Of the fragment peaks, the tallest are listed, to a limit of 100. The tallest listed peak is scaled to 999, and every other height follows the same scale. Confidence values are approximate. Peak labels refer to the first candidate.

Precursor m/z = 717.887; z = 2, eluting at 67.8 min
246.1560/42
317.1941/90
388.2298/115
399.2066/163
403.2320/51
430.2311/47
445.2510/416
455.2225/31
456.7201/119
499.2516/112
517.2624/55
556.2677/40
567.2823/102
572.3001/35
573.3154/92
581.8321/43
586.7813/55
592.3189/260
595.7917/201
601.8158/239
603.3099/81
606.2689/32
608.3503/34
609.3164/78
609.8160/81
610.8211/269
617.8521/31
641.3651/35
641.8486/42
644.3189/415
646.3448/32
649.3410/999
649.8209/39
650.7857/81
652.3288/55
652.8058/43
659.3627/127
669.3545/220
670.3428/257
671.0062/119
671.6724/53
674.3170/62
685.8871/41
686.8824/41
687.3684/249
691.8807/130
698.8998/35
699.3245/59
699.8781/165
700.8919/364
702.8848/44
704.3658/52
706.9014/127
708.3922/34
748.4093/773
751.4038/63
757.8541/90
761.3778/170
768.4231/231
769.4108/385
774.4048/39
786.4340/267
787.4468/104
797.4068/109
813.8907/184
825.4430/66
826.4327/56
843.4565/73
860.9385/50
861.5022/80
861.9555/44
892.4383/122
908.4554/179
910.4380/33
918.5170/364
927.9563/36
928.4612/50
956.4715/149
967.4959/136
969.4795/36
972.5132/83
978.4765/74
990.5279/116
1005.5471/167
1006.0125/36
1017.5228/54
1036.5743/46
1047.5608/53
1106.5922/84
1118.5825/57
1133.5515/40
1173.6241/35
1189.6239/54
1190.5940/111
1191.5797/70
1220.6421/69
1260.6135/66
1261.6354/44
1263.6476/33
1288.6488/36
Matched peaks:
| m/z | ion |
|---|---|
| 246.1560 | y2 |
| 317.1941 | y3 |
| 388.2298 | y4 |
| 445.2510 | y5 |
| 592.3189 | y6 |
| 649.3410 | y7 |
| 748.4093 | y8 |
| 861.5022 | y9 |
| 918.5170 | y10 |
| 1005.5471 | y11 |
| 1106.5922 | y12 |
| 1220.6421 | y13 |
| 610.8211 | y13++ |
| 430.2311 | b4 |
| 517.2624 | b5 |
| 687.3684 | b7 |
| 786.4340 | b8 |
| 843.4565 | b9 |
| 990.5279 | b10 |
| 1118.5825 | b12 |
| 1189.6239 | b13 |
| 601.8158 | y13-H2O++ |
| 499.2516 | b5-H2O |
| 556.2677 | b6-H2O |
| 669.3545 | b7-H2O |
| 670.3428 | b7-NH3 |
| 768.4231 | b8-H2O |
| 769.4108 | b8-NH3 |
| 825.4430 | b9-H2O |
| 826.4327 | b9-NH3 |
| 972.5132 | b10-H2O |
Sequence: TLNTSGIVGFGAAAR
Conf.: 99%
Mods: none
Chemical formula: C62H103N19O20
Calculated mass: 1433.7627 Da
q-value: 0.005
Precursor neutral mass: 1433.759 Da

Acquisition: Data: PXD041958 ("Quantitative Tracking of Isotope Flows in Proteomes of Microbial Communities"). Conditions of this sample: organism: acid mine drainage microbial community; material: biofilm; time: time point 0; setting: laboratory bioreactor, 40 °C, aerobic. Cleavage enzyme: trypsin. Fragmentation by CID; spectra measured on LTQ Orbitrap Velos.